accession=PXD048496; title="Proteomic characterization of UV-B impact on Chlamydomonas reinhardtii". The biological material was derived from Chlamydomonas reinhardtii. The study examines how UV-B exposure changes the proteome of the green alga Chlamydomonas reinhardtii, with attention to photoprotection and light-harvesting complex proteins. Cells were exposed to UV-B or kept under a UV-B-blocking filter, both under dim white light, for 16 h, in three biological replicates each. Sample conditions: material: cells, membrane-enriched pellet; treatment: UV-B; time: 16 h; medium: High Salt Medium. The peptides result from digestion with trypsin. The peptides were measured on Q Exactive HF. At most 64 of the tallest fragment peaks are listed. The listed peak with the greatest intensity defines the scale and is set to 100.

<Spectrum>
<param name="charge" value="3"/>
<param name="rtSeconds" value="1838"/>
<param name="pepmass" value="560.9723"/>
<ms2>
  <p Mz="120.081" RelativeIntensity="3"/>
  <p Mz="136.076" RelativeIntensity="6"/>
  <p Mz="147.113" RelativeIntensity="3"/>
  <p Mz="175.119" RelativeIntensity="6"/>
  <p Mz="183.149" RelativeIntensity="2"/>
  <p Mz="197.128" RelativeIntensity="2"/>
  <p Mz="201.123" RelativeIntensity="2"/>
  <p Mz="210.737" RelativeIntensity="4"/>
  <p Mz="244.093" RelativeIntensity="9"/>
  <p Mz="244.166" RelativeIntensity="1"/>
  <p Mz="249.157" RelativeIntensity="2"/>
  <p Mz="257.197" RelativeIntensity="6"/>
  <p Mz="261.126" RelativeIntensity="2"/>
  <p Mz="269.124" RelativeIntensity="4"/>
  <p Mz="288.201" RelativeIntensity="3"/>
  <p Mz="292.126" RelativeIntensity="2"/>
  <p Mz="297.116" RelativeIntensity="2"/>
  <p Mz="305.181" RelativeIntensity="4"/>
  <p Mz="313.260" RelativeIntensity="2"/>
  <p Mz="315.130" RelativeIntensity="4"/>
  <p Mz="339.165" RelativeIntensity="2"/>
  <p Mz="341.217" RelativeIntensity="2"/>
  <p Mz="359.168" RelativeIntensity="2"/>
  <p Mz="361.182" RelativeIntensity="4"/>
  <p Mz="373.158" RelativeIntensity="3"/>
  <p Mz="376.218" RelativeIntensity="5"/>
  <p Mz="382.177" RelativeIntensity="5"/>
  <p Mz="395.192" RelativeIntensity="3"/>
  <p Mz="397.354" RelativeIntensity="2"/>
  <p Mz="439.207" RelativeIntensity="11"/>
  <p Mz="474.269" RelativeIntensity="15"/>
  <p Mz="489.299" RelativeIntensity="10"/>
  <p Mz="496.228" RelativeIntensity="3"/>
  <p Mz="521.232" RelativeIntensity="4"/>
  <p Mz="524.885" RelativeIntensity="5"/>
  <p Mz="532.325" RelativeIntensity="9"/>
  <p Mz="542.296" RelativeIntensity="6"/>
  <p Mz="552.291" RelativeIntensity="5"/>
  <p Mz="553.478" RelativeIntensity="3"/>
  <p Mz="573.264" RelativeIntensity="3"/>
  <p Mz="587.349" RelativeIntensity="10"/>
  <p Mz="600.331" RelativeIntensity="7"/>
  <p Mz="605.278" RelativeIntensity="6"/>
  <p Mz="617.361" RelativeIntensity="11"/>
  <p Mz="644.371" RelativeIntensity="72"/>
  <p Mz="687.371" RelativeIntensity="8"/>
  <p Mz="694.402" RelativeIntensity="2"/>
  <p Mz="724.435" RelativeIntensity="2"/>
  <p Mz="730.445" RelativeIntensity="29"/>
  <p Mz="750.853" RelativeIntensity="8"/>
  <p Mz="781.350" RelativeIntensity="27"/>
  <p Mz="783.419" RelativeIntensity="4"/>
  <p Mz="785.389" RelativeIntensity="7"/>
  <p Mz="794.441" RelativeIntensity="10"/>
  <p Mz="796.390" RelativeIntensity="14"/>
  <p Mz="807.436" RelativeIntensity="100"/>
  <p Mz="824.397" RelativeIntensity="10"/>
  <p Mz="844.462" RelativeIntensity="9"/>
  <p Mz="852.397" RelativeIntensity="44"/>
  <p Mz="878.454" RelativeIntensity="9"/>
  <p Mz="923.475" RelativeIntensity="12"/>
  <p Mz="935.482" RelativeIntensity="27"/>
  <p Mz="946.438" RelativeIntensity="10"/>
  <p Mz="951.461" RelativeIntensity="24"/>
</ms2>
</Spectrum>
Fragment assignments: 147.113 is y1, 305.181 is y3, 376.218 is y4, 489.299 is y5, 617.361 is y6, 730.445 is y7, 439.207 is b4, 781.350 is b8, 852.397 is b9, 951.461 is b10, 600.331 is y6-NH3, 605.278 is b6-H2O, 382.177 is b8-H2O 2+, 824.397 is a9, 341.217 is VLQ internal
Leading candidate: [-17.0265]-QGRNPSTGAVLQIAASK, 0.99
Modifications: cyclisation to pyroglutamate on the N-terminus
Intensity explained: 31%
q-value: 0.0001
Protein: Uncharacterized protein (CHLRE_06g285401v5, A0A2K3DPX1)
Location: 97-113
Organism: Chlamydomonas reinhardtii
Measured neutral mass: 1679.895 Da